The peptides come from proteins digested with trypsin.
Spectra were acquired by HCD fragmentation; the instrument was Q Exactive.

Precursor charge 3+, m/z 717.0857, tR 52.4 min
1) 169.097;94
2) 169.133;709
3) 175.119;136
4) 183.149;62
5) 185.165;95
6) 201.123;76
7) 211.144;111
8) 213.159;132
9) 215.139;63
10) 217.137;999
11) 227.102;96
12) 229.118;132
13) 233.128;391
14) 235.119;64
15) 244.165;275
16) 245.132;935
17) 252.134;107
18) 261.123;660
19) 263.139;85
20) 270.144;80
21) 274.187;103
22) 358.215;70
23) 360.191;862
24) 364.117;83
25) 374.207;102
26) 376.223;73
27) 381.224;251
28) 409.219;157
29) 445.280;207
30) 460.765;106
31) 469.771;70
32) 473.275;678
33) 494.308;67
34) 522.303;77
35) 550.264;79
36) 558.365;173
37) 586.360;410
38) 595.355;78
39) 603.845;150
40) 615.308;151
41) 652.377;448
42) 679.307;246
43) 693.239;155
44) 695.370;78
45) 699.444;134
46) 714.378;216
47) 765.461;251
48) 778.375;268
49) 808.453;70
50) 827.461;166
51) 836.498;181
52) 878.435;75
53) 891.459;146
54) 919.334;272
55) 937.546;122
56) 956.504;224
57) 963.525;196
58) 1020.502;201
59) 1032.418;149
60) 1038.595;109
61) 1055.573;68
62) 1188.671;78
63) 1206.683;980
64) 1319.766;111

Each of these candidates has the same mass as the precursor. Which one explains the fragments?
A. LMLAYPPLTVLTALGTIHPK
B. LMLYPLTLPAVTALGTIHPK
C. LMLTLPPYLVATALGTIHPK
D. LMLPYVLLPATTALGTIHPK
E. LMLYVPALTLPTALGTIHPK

Candidate D.

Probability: 0.99
Fragment assignments:
244.165 y2
381.224 y3
494.308 y4
595.355 y5
652.377 y6
765.461 y7
836.498 y8
937.546 y9
1038.595 y10
1206.683 y12
603.845 y12^2
1319.766 y13
245.132 b2
358.215 b3
460.765 y9-NH3^2
1188.671 y12-H2O
217.137 a2
252.134 PAT-H2O internal
270.144 PAT internal
360.191 PYV internal
374.207 LPY internal
376.223 YVL internal
409.219 GTIH internal
473.275 LPYV internal
586.360 PYVLL internal
Likely co-fragmented peptide: TDM(+15.99)VDDPELVELVEM(+15.99)EVR, charge 3, m/z 717.67; its peaks: y1 175.119, y2 274.187, b3 364.117, y4 550.264, y5 679.307, b6 693.239, y6 778.375, y7 891.459, b8 919.334, y8 1020.502, b9 1032.418